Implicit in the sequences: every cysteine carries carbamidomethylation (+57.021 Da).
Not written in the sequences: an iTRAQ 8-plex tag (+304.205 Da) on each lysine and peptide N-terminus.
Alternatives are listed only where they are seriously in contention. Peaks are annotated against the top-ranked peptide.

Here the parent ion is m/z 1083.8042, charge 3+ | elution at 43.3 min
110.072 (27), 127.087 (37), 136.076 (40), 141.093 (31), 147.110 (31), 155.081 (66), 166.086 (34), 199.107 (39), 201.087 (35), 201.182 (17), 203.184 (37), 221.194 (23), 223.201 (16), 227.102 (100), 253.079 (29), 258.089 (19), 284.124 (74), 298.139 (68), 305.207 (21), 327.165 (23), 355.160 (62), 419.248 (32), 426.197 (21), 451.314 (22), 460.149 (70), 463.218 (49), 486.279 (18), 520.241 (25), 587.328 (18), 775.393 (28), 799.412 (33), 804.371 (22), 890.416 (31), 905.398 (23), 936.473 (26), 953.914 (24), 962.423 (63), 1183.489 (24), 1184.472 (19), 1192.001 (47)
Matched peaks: {"y(1)": 166.09, "y(4)": 463.22, "y(5)": 520.24, "b(4)": 799.41, "b(5)": 936.47, "b(11)^2+": 804.37, "b(13)^2+": 905.40, "b(14)^2+": 962.42, "b(18)^2+": 1192.00, "b(2)-18": 587.33, "b(14)-17^2+": 953.91, "b(18)-17^2+": 1183.49, "internal GPE": 284.12, "internal PEA": 298.14, "internal AGPE": 355.16, "internal PCSD": 460.15, "imm(H)": 110.07, "imm(Y)": 136.08}
Match: NWGHHWNENGASDNPCSDIYAGPEAF
Estimated confidence: 90%
Alternative assignments: none
Precursor mass error: -1.3 ppm | Explained intensity: 51% | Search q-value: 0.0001 | Precursor neutral mass: 3248.391 Da | Specificity: one end was not made by the enzyme | Stretches of unproven order: N1-H4, W6-A11, S12-D13, P15-D18, I19-A21, P23-A25

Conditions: The biological material was derived from Penaeus vannamei. Sample details: material: hepatopancreas; treatment: white spot syndrome virus infection; time: 12 h post infection. Protease: trypsin. These spectra were measured on Q Exactive HF.